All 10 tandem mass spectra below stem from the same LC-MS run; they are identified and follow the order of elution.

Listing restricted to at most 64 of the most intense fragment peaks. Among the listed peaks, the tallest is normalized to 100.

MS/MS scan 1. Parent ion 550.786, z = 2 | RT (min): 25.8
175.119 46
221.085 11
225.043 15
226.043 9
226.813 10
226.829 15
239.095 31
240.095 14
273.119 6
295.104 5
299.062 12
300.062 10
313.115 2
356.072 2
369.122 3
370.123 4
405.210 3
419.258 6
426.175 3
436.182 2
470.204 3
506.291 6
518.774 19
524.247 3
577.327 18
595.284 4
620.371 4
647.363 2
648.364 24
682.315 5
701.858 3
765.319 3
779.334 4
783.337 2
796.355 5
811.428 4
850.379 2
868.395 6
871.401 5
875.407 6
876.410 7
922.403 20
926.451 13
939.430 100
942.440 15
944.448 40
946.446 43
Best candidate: (+304.21)-NSAAYDR
Match probability: 0.99
Theoretical neutral mass: 1099.5583 Da; Cleavages seen: 6 of 6; Source protein: Hypothetical transmembrane ptotein yneE (yneE, Q6MLK6); Residues: 78-84; Species: Bdellovibrio bacteriovorus
Annotation:
175.119,y1
273.119,y2-NH3
419.258,b1
436.182,y3-NH3
506.291,b2
524.247,y4
577.327,b3
595.284,y5
620.371,a4
648.364,b4
682.315,y6
811.428,b5
926.451,b6

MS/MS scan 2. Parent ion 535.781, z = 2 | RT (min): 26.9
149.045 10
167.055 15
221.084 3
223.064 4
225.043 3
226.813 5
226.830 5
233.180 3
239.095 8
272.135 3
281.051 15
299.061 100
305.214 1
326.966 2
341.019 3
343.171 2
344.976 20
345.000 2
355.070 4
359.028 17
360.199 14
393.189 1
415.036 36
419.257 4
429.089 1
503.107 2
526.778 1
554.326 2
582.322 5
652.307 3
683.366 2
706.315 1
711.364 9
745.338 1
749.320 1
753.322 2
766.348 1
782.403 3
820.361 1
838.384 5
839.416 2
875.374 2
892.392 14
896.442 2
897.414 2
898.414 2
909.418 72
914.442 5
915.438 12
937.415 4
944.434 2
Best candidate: (+304.21)-NYEAGGR
Match probability: 0.90
Theoretical neutral mass: 1069.5477 Da; Cleavages seen: 6 of 6; Source protein: Uncharacterized protein (Bd0414, Q6MQP6); Residues: 134-140; Species: Bdellovibrio bacteriovorus
Annotation:
272.135,y3-NH3
305.214,intact tag
343.171,y4-NH3
360.199,y4
419.257,b1
526.778,parent-H2O 2+
554.326,a2
582.322,b2
652.307,y6
683.366,a3
711.364,b3
782.403,b4
839.416,b5
896.442,b6

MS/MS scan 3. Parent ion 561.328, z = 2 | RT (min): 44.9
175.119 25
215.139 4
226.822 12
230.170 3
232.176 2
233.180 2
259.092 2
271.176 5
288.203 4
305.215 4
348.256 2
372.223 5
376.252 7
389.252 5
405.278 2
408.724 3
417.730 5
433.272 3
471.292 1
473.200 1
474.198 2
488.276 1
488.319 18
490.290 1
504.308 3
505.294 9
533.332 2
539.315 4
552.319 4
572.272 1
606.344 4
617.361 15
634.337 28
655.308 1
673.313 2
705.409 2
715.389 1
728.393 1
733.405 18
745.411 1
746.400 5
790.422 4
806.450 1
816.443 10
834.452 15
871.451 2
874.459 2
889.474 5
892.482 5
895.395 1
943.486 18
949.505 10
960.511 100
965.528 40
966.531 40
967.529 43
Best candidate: (+304.21)-AEEVTLR
Match probability: 0.99
Theoretical neutral mass: 1120.6413 Da; Cleavages seen: 6 of 6; Source protein: Uncharacterized protein (Bd2496, Q6MKB0); Residues: 171-177; Species: Bdellovibrio bacteriovorus
Annotation:
175.119,y1
271.176,y2-NH3
288.203,y2
305.215,intact tag
348.256,a1
372.223,y3-NH3
376.252,b1
389.252,y3
471.292,y4-NH3
488.319,y4
505.294,b2
552.319,parent-H2O 2+
606.344,a3
617.361,y5
634.337,b3
705.409,a4
715.389,b4-H2O
728.393,y6-H2O
733.405,b4
746.400,y6
816.443,b5-H2O
834.452,b5

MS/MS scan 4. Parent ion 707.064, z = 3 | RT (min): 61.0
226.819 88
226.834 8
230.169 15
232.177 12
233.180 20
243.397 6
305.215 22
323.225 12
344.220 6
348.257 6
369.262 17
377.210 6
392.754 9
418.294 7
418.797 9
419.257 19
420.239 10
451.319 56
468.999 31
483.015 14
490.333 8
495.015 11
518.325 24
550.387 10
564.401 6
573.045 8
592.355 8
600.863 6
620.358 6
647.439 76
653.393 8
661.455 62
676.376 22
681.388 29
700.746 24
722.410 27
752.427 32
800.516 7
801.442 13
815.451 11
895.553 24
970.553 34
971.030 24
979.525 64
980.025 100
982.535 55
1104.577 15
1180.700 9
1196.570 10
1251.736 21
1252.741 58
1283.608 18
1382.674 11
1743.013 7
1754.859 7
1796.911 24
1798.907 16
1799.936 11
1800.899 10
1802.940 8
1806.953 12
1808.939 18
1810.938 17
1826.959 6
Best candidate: (+304.21)-K(+304.21)VSNYNEWITTR
Match probability: 0.90
Theoretical neutral mass: 2118.1719 Da; Cleavages seen: 7 of 11; Source protein: Uncharacterized protein (Bd0086, Q6MRJ3); Residues: 166-177; Species: Bdellovibrio bacteriovorus
Annotation:
305.215,intact tag
369.262,b1 2+
377.210,y3
418.797,b2 2+
592.355,b5-NH3 2+
600.863,b5 2+
676.376,y5
722.410,b7 2+
815.451,b8 2+
1196.570,y9
1283.608,y10
1382.674,y11
Probable second peptide in the scan: (+304.21)-NVYAPLK(+304.21), 2+, precursor 706.94. Ions: y1 451.319, b2 518.325, y2 564.401, y3 661.455, b3 681.388, b4 752.427, y5 895.553

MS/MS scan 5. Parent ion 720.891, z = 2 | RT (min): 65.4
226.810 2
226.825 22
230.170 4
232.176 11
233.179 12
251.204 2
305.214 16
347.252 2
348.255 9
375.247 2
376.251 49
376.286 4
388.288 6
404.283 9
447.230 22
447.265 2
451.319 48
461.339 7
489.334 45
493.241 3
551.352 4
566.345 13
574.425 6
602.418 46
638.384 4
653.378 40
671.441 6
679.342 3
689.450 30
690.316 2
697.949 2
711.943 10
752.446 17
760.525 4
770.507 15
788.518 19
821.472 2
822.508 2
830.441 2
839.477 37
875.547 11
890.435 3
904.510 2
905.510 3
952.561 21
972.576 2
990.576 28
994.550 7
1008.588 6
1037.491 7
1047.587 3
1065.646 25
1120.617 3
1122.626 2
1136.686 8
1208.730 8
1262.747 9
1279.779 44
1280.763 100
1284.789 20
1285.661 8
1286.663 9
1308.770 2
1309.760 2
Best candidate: (+304.21)-VFSLAGDASNR
Match probability: 0.90
Theoretical neutral mass: 1439.7693 Da; Cleavages seen: 6 of 10; Source protein: Aminoglycoside phosphotransferase domain-containing protein (Bd0154, Q6MRD4); Residues: 30-40; Species: Bdellovibrio bacteriovorus
Annotation:
305.214,intact tag
376.286,a1
404.283,b1
447.230,y4
551.352,b2
638.384,b3
690.316,y7
822.508,b5
890.435,y9
994.550,b7
1037.491,y10
1047.587,b8-H2O
Probable second peptide in the scan: (+304.21)-ALLSVSDK(+304.21), 2+, precursor 720.95. Ions: y1 451.319, b2 489.334, y2 566.345, b3 602.418, y3 653.378, b4 689.450, y4 752.446, b5 788.518, y5 839.477, b6 875.547, y6 952.561, b7 990.576, y7 1065.646

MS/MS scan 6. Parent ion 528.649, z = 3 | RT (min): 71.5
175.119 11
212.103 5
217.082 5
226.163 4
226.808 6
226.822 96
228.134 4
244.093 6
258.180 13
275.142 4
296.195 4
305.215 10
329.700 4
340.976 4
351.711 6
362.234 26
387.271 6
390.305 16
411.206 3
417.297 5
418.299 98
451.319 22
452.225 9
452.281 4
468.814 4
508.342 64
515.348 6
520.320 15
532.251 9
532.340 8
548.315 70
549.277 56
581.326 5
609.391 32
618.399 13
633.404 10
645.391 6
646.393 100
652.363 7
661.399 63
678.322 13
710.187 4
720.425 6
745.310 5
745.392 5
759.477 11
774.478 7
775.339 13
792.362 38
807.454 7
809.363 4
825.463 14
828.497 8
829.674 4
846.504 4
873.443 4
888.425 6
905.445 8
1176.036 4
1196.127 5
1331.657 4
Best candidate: (+304.21)-IPMISETGK(+304.21)
Match probability: 0.99
Theoretical neutral mass: 1582.9250 Da; Cleavages seen: 8 of 8; Source protein: Maltose/maltodextrin transport permease homologue (malF, Q6MNM0); Residues: 271-279; Species: Bdellovibrio bacteriovorus
Annotation:
217.082,int(SE)
226.163,y1 2+
296.195,y3-H2O 2+
305.215,intact tag
390.305,a1
418.299,b1
451.319,y1
508.342,y2
515.348,b2
609.391,y3
618.399,a3
646.393,b3
720.425,y4-H2O
759.477,b4
807.454,y5-H2O
825.463,y5
828.497,b5-H2O
846.504,b5

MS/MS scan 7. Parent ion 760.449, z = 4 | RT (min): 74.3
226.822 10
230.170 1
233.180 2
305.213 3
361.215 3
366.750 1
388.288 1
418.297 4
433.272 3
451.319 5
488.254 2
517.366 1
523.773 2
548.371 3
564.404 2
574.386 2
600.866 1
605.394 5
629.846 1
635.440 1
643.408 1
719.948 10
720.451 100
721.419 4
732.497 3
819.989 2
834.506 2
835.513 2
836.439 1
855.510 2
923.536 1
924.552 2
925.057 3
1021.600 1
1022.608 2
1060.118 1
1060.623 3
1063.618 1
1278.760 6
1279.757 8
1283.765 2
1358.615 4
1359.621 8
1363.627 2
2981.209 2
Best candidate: (+304.21)-IGVM(+15.99)IEVGASK(+304.21)PEAVSNPALK(+304.21)
Match probability: 0.90
Theoretical neutral mass: 3037.7667 Da; Cleavages seen: 10 of 20; Source protein: Elongation factor Ts (tsf, P61331); Residues: 162-182; Species: Bdellovibrio bacteriovorus
Annotation:
305.213,intact tag
366.750,y4 2+
418.297,b1
451.319,y1
564.404,y2
574.386,b3
635.440,y3
721.419,b4
732.497,y4
834.506,b5
855.510,b11 2+
925.057,y12 2+

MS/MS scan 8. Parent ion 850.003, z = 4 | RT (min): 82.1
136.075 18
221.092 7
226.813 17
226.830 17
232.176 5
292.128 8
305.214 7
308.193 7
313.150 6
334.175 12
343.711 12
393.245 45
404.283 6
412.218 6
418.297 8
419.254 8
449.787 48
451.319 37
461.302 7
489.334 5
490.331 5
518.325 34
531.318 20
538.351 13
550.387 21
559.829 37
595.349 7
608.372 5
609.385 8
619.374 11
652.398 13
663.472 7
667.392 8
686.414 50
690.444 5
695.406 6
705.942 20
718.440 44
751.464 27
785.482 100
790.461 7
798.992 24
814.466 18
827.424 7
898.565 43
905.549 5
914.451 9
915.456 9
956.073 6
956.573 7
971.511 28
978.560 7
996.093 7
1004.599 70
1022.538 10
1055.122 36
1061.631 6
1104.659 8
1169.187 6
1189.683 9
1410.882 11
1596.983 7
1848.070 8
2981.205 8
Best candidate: (+304.21)-NVPAVIYGAVTPTNVSVGEK(+304.21)EIVK(+304.21)
Match probability: 0.99
Theoretical neutral mass: 3395.9850 Da; Cleavages seen: 16 of 23; Source protein: Large ribosomal subunit protein bL25 (rplY, Q6MJR4); Residues: 27-50; Species: Bdellovibrio bacteriovorus
Annotation:
136.075,immonium Y
221.092,int(YG)
292.128,int(YGA)
305.214,intact tag
313.150,int(PTN)
334.175,int(IYG)
412.218,int(PTNV)
419.254,b1
451.319,y1
490.331,a2
518.325,b2
550.387,y2
619.374,int(GEK(+304.21))
663.472,y3
686.414,b4
705.942,y7 2+
718.440,int(VGEK(+304.21))
785.482,b5
798.992,y9 2+
898.565,b6
905.549,y11 2+
956.073,y12 2+
956.573,y12 2+ isotope
996.093,y13-NH3 2+
1004.599,y13 2+
1055.122,y14 2+
1061.631,b7
1104.659,y15 2+
1189.683,b9
1410.882,y7
1596.983,y9

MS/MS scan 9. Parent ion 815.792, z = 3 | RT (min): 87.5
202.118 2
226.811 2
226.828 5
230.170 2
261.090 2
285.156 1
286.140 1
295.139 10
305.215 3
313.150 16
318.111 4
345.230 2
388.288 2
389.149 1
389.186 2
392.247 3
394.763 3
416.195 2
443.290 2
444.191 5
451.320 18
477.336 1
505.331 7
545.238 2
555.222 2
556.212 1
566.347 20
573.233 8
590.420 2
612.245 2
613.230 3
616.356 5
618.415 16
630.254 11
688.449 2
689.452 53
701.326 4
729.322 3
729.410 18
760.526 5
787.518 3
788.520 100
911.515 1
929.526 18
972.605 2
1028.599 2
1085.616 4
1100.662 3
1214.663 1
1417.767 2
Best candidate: (+304.21)-SLLAVPSQMEGVLSYDK(+304.21)
Match probability: 0.99
Theoretical neutral mass: 2444.3482 Da; Cleavages seen: 14 of 16; Source protein: Glutamine--fructose-6-phosphate aminotransferase [isomerizing] (glmS, Q6MHW0); Residues: 456-472; Species: Bdellovibrio bacteriovorus
Annotation:
261.090,int(ME)
286.140,int(EGV)
295.139,int(PSQ-H2O)
305.215,intact tag
313.150,int(PSQ)
318.111,int(MEG)
389.149,int(QME)
392.247,b1
444.191,int(PSQM)
451.320,y1
477.336,a2
505.331,b2
566.347,y2
573.233,int(PSQME)
590.420,a3
618.415,b3
630.254,int(PSQMEG)
689.452,b4
729.410,y3
760.526,a5
788.520,b5
911.515,y5-H2O
929.526,y5
972.605,b7
1028.599,y6
1085.616,y7
1100.662,b8
1214.663,y8
1417.767,b11

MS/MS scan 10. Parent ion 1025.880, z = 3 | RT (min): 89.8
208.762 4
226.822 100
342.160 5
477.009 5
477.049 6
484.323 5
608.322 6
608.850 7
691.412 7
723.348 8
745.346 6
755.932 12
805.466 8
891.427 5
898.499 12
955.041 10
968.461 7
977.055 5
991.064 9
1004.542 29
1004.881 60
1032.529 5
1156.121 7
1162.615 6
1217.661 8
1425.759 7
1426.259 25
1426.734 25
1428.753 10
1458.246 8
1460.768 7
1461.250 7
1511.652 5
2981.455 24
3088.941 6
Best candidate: (+304.21)-STDDLLK(+304.21)EVGELAQGGAFGSIM(+15.99)GR
Match probability: 0.90
Theoretical neutral mass: 3074.6203 Da; Cleavages seen: 8 of 23; Source protein: fructose-bisphosphate aldolase (fba, Q6MKP8); Residues: 258-281; Species: Bdellovibrio bacteriovorus
Annotation:
608.322,b3
691.412,b7 2+
723.348,b4
755.932,b8 2+
805.466,b9 2+
898.499,b11 2+
955.041,b12 2+
968.461,y10
1004.542,parent-CH4SO 3+
1004.881,parent-CH4SO 3+ isotope

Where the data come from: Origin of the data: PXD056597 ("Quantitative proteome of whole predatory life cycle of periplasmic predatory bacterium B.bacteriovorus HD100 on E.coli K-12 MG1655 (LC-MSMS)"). The sample was taken from Bdellovibrio bacteriovorus HD100. Experimental condition: strain: HD100 and K-12 MG1655; material: cell pellet; genotype: wild type; medium: Ca/HEPES buffer. The proteins underwent trypsin digestion. For these measurements the instrument was Orbitrap Fusion Lumos.